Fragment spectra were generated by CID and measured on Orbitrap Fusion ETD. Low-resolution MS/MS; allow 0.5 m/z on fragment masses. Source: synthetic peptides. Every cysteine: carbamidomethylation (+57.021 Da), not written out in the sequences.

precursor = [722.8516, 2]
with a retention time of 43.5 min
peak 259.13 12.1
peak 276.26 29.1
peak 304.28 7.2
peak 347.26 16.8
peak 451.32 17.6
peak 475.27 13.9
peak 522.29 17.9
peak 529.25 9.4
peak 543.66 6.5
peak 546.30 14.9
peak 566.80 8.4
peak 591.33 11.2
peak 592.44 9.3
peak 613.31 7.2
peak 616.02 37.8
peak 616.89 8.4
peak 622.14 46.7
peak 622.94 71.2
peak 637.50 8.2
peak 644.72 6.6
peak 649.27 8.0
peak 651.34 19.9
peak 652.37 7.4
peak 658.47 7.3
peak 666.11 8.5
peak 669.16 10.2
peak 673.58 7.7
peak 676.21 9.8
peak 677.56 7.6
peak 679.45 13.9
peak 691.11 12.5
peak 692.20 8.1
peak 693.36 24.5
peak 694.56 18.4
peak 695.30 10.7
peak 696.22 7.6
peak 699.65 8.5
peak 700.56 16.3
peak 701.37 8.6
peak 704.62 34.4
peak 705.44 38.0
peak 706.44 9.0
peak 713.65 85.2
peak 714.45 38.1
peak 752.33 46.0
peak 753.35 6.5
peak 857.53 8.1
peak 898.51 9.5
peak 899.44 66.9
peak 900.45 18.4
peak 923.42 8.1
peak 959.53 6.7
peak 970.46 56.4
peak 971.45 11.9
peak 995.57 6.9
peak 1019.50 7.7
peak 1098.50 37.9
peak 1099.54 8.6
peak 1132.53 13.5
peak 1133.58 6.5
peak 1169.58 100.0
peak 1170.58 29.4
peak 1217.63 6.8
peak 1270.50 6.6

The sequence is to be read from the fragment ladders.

In neutral form, the 2+ precursor at m/z 722.8516 has a mass of 1443.689 Da.

The y-ion series, read from the C-terminus, with a start of 19.018 (water plus a proton):
y2 304.28: +285.26 = a gap (could be E + R, or V + W, in either order)
y3 451.32: +147.04 = F
y4 522.29: +70.97 = A
y5 651.34: +129.05 = E
y6 752.33: +100.99 = T
y7 899.44: +147.11 = F
y8 970.46: +71.02 = A
y9 1098.50: +128.04 = K/Q
y10 1169.58: +71.08 = A
MH+ minus the last y ion: 275.12 = a gap (could be C(+57.02) + D, or F + K/Q, or K/Q + M(+15.99), in either order)

Starting from a proton (1.007), the b series reads from the N-terminus:
b2 276.26: +275.25 = a gap (could be C(+57.02) + D, or F + K/Q, or K/Q + M(+15.99), in either order)
b3 347.26: +71.00 = A
b4 475.27: +128.01 = K/Q
b5 546.30: +71.03 = A
b6 693.36: +147.06 = F
b8 923.42: +230.06 = a gap (could be D + D, or E + T, or M + V, in either order)
b ion 1270.50: +347.08 = a gap (residues unknown)
How far from the last b ion to MH+ minus water? 156.19 = R

Joining the ladders at b 1270.50 and y 304.28: 129.08 = E

Result: <275.25>A(K/Q)AFTEAFER, incomplete where a mass is shown.

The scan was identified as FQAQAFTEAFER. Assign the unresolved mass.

The gap of 275.25 is FQ, calculated 275.127.
Total: 1443.678 Da calculated, 1443.689 Da from the precursor.

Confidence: 0.99
Ions assigned: 1169.58 (y10); 713.65 (precursor-H2O++); 899.44 (y7); 970.46 (y8); 752.33 (y6); 1098.50 (y9); 1170.58 (y10 13C); 276.26 (b2); 693.36 (b6); 651.34 (y5); 900.45 (y7 13C); 522.29 (y4); 451.32 (y3); 347.26 (b3); 546.30 (b5); 475.27 (b4); 259.13 (b2-NH3); 971.45 (y8 13C); 529.25 (b5-NH3); 1099.54 (y9 13C); 923.42 (b8); 649.27 (y11++); 652.37 (y5 13C); 304.28 (y2); 1270.50 (b11); 753.35 (y6 13C)